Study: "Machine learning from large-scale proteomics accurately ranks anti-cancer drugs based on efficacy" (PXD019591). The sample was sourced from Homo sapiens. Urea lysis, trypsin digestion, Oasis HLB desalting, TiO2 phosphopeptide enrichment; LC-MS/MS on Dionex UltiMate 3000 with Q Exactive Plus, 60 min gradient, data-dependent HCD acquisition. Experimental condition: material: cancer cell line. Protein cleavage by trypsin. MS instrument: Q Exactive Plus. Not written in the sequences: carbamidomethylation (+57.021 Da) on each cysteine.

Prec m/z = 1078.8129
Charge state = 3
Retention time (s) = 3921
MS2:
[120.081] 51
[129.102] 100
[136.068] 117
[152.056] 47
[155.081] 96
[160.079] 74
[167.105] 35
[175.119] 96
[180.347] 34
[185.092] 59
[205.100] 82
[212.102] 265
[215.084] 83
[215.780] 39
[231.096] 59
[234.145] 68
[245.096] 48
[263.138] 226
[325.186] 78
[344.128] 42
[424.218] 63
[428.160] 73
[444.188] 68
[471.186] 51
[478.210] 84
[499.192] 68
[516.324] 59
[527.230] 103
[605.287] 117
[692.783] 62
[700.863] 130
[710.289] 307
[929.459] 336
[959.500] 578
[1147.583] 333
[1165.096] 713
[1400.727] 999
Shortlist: {"NS(+79.97)PM(+15.99)AQT(+79.97)PPCHLPNIPGVTSPGTLIEDSK": "90%"}
Modifications: phosphorylation on S2, oxidation on M4 and phosphorylation on T7
Chemical formula: C131H214N36O51P2S2
Calculated mass: 3233.4175 Da
Intensity explained: 67%
Bonds covered: 6 of 28
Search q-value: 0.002
Order not fixed by the main ion series: N1-T7, P8-I15, P16-V18, T19-S20, P21-I25, E26-D27, S28-K29
Interpreted peaks: {"y1-H2O": 129.102, "int PG": 155.081, "int SP": 185.092, "int PN": 212.102, "y4-NH3++": 231.096, "y2": 234.145, "int PM(+15.99)": 245.096, "int LPN": 325.186, "b4-H3PO4": 428.160, "int PM(+15.99)AQ": 444.188, "y4": 478.210, "b5-H3PO4": 499.192, "int PPCHL": 605.287, "y14++": 700.863, "y9": 959.500, "y11": 1147.583, "y22++": 1165.096, "y14": 1400.727}